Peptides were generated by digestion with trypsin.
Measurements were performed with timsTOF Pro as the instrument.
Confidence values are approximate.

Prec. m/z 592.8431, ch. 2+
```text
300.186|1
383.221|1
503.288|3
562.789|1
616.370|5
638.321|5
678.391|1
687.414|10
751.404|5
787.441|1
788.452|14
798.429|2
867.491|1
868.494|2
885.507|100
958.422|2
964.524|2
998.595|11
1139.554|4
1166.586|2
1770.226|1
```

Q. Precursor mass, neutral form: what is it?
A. The expression (m/z − 1.00728) × 2 evaluates to 1183.672 Da.

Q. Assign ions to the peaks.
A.
- y(8), 885.507
- y(7), 788.452
- y(9), 998.595
- y(6), 687.414
- y(5), 616.370
- y(4), 503.288
- b(3), 300.186
- y(8)-H2O, 867.491

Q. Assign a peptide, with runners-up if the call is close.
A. SVIPTALLQSR (prob. 99%)

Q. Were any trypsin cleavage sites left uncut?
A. It has none.

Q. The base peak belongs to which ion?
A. The signal at m/z 885.507 is annotated y(8): the last 8 residues (PTALLQSR), charge 1+.

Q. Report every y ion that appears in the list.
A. y4, y5, y6, y7, y8 and y9.

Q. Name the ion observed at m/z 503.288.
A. The signal at m/z 503.288 is annotated y(4): the last 4 residues (LQSR), charge 1+.